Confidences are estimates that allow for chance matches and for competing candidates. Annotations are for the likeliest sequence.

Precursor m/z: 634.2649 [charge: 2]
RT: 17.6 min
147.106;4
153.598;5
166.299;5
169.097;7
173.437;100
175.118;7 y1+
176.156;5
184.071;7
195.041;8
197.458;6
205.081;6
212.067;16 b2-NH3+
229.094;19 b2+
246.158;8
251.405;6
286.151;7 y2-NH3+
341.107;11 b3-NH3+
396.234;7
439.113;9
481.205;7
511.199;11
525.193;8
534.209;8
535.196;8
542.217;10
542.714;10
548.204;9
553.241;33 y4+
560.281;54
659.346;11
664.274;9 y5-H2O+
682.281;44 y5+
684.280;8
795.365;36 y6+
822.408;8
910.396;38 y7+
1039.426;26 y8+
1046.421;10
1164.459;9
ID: NNEDIESM[Dioxidation]QR
Probability: 85%
Also possible: something unlisted (prob. 15%)
Modifications: dioxidation on M8
Chemical formula: C47H78N16O23S
Matched intensity: 41%
Bonds covered: 6 of 9
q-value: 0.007
Protein match: ATPase (CD630_22490, Q185C3)
Species: Clostridioides difficile
Order not shown by the fragments: S7-Q9

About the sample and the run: Taxonomy: Clostridioides difficile 630. Experimental condition: strain: 630; material: cell lysate; extract: RNA-bait pull-down eluate (streptavidin beads). Digestion of the proteins employed trypsin. Tandem mass spectra were obtained on Orbitrap Fusion by means of HCD fragmentation.